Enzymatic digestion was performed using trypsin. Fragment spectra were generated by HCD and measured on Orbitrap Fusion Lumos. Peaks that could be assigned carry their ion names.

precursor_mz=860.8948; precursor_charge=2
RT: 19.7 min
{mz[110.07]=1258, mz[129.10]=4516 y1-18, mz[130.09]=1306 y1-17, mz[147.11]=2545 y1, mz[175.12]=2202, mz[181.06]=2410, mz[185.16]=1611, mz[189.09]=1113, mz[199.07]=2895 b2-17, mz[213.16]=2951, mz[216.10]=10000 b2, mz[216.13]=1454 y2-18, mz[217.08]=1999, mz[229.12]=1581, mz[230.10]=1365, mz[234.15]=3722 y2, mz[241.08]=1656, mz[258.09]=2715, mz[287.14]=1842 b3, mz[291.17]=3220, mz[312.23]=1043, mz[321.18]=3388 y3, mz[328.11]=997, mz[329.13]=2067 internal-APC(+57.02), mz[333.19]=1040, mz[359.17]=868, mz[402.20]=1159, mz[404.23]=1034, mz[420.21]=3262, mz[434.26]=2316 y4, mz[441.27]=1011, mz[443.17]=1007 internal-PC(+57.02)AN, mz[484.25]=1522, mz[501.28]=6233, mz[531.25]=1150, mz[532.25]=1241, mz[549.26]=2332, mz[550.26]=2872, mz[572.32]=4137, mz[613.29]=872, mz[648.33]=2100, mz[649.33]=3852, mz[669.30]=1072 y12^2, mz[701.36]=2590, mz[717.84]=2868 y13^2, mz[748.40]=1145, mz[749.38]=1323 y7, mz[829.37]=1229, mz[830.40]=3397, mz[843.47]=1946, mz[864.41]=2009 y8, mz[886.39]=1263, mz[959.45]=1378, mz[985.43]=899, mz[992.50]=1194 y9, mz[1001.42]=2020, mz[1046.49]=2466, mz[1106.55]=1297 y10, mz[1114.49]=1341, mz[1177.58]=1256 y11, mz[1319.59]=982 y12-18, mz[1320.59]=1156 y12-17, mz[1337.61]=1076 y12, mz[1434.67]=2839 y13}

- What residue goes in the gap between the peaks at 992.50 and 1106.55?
  The separation is 114.05, consistent with asparagine (N) at residue mass 114.04.

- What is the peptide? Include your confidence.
    SQAPC(+57.02)ANKDEADLSSK	confident, 99%